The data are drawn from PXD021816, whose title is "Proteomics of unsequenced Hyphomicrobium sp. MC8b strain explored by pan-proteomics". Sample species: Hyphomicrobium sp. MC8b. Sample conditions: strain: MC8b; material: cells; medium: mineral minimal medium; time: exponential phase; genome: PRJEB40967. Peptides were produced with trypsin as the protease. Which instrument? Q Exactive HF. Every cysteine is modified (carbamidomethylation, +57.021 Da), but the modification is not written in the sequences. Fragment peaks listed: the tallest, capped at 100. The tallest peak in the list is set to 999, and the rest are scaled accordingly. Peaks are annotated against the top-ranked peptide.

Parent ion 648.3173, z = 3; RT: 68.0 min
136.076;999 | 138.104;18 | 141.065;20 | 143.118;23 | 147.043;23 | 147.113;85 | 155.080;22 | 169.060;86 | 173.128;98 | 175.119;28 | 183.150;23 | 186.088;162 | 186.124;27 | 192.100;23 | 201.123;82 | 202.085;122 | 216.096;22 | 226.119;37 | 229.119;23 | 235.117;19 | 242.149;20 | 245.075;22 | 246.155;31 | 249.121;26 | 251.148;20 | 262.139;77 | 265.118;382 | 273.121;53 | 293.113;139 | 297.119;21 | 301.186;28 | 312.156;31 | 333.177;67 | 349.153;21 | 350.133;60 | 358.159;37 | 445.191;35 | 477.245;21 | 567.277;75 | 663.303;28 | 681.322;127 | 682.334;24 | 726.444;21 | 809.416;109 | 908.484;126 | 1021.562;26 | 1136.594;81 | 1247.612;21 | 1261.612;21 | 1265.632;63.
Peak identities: 136.08 (imm(Y)), 147.11 (y1), 173.13 (SL-CO internal), 186.09 (GQ internal), 201.12 (SL internal), 216.10 (QS internal), 229.12 (DI internal), 245.08 (ED internal), 262.14 (y2), 265.12 (a2), 273.12 (GQS internal), 293.11 (b2), 333.18 (y3), 349.15 (NAY internal), 350.13 (b3), 358.16 (LED internal), 445.19 (SLED internal), 477.25 (KNAY internal), 567.28 (y5), 663.30 (y6-H2O), 681.32 (y6), 809.42 (y7), 908.48 (y8), 1021.56 (y9), 1136.59 (y10), 1247.61 (y11-H2O), 1265.63 (y11)
Peptide matches:
1. YEGQSLEDIVKNAYADK (high)
PTMs: none; Calculated monoisotopic mass: 1941.9320 Da; Error: -1.0 ppm; Matched intensity: 81%; Backbone bonds with an ion: 12 of 16; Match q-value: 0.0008; Measured neutral mass: 1941.930 Da